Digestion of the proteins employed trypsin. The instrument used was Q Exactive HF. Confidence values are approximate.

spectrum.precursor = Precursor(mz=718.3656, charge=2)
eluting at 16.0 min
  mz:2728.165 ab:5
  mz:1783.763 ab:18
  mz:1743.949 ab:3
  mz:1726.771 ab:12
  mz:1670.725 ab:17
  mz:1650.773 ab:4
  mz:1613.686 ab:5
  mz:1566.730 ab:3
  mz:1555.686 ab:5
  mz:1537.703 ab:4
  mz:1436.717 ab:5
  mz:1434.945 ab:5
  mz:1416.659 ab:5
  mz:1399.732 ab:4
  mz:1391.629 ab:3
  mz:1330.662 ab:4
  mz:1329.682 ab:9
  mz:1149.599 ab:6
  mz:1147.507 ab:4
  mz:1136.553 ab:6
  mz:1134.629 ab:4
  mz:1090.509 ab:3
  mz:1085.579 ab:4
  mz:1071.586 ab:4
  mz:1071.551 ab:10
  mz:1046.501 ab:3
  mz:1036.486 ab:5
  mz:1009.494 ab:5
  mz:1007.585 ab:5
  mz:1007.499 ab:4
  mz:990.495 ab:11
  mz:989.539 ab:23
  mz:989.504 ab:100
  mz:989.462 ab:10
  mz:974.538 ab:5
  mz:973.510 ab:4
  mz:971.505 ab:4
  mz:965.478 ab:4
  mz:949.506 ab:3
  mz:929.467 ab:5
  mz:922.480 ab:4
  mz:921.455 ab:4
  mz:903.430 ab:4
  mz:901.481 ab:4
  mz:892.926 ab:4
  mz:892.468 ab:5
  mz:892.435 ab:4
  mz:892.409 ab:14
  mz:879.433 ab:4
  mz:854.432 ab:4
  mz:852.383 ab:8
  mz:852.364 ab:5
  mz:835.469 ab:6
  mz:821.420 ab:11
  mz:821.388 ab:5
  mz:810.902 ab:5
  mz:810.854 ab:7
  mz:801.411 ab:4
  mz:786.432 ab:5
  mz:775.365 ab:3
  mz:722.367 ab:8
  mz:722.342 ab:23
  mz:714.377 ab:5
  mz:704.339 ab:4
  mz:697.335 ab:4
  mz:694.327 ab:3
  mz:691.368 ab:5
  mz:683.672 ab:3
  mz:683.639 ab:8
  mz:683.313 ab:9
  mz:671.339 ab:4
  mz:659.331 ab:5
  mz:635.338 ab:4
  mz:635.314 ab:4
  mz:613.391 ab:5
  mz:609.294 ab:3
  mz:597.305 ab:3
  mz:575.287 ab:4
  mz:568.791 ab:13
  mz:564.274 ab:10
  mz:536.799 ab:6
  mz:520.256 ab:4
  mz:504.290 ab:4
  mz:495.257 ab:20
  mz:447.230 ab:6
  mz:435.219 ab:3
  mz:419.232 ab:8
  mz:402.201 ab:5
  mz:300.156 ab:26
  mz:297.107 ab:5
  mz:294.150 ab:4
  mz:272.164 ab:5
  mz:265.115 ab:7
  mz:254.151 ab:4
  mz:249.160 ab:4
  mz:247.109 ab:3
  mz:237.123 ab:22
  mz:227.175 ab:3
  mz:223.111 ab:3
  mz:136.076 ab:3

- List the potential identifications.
  ADLFPAVSATGSGSR (99%)

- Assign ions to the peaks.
  m/z 272.164: a3
m/z 300.156: b3
m/z 402.201: y9-H2O++
m/z 419.232: a4
m/z 447.230: b4
m/z 495.257: y11++
m/z 564.274: y6
m/z 568.791: y12++
m/z 597.305: b6-H2O
m/z 635.314: y7
m/z 704.339: y8-H2O
m/z 714.377: b7
m/z 722.342: y8
m/z 801.411: b8
m/z 821.420: y9
m/z 854.432: b9-H2O
m/z 892.435: y10
m/z 971.505: y11-H2O
m/z 973.510: b10
m/z 989.504: y11
m/z 1136.553: y12

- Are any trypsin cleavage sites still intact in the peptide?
  None.

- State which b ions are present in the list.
  b3, b4, b7, b8 and b10.